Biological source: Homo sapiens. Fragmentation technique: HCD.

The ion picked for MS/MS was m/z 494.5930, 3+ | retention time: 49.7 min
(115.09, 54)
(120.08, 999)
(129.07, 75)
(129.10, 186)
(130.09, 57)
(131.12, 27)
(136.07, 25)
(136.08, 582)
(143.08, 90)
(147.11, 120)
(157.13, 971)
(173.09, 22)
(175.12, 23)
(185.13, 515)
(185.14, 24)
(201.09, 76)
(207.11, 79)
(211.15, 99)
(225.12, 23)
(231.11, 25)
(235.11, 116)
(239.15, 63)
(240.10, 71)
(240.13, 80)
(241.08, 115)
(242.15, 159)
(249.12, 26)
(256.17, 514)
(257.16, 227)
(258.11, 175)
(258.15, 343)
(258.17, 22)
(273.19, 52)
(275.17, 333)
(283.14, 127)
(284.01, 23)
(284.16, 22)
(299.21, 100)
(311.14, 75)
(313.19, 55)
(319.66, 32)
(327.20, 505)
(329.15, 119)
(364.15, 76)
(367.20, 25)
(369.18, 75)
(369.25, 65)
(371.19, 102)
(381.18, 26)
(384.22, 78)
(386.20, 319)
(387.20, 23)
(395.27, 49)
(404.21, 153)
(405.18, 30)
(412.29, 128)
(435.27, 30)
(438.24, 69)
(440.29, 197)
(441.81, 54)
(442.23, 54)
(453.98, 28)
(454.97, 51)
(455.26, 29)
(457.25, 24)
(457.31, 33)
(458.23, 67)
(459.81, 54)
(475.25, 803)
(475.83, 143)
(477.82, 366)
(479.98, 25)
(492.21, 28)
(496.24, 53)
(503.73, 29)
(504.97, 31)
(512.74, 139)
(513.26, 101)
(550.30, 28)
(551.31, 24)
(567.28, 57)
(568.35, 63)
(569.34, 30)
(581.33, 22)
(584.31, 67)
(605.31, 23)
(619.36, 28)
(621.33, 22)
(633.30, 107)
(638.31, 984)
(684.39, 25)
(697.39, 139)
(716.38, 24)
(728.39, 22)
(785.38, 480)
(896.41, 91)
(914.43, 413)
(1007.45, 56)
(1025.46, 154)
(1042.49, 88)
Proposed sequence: ALAALQEFYAEQK, probability 99%
Mods: none
Share of listed intensity explained: 82%
Stretches of unproven order: A1-L2
Fragment annotation: 115.09 int AA-CO, 120.08 immonium F, 129.10 y1-H2O, 130.09 y1-NH3, 136.08 immonium Y, 143.08 int AA, 147.11 y1, 157.13 a2, 173.09 int AE-CO, 185.13 b2, 201.09 int AE, 207.11 int YA-CO, 235.11 int YA, 240.10 int QE-H2O, 242.15 int LQ, 256.17 b3, 257.16 y2-H2O, 258.11 int QE, 258.15 y2-NH3, 275.17 y2, 283.14 int FY-CO, 299.21 a4, 311.14 int FY, 313.19 int ALQ, 319.66 y5²⁺, 327.20 b4, 329.15 int AEQ, 364.15 int YAE, 369.25 int LAAL, 371.19 int LQE, 384.22 int AALQ, 386.20 y3-H2O, 404.21 y3, 405.18 int QEF, 412.29 a5, 440.29 b5, 442.23 int ALQE, 457.25 y4-H2O, 458.23 y4-NH3, 475.25 y4, 492.21 int YAEQ, 512.74 y8-H2O²⁺, 568.35 b6, 638.31 y5, 697.39 b7, 785.38 y6, 896.41 y7-H2O, 914.43 y7, 1025.46 y8-NH3, 1042.49 y8